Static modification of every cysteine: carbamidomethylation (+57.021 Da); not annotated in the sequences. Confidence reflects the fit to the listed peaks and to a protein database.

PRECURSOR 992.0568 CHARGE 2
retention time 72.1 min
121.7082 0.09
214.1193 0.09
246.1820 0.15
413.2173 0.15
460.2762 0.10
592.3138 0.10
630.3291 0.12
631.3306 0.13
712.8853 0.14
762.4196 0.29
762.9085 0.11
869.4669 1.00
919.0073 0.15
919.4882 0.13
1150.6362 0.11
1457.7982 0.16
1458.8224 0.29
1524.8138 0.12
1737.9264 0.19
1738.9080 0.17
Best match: unassigned
Observed mass: 1982.099 Da

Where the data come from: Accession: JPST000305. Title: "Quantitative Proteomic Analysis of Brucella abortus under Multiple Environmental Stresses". Origin (species): Brucella abortus. Sample details: strain: 104-M; material: cells. Protease used: trypsin. Measurements were performed with Q Exactive as the instrument.